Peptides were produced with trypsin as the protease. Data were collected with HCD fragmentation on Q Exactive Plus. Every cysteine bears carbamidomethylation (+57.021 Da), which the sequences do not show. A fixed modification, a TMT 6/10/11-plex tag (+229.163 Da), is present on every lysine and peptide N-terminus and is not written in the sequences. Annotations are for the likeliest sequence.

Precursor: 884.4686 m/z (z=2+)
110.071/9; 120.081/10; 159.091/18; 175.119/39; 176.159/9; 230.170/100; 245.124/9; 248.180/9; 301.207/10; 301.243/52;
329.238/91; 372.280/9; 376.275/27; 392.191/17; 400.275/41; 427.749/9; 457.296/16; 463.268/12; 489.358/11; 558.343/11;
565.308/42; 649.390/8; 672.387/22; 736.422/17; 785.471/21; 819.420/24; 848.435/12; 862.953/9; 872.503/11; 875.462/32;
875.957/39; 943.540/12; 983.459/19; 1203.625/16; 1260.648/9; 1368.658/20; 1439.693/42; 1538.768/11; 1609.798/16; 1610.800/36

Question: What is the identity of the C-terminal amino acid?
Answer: R, that is, arginine.

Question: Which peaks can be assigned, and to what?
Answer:
y1+ 175.12
y5+ 565.31
y9+ 983.46
y13+ 1368.66
y14+ 1439.69
b1+ 329.24
b2+ 400.28
b3+ 457.30
b4+ 558.34
b5+ 672.39
b6+ 785.47
b7+ 872.50
b8+ 943.54
b10+ 1203.63
b11+ 1260.65
y2-NH3+ 245.12
y3-NH3+ 392.19
a1+ 301.24
a2+ 372.28
precursor-H2O++ 875.46
precursor-NH3++ 875.96
immonium F 120.08
whole tag 230.17

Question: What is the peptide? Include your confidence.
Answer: VAGTNISAMEGVFSR (confidence 99%)

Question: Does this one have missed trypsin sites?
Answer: Zero missed sites.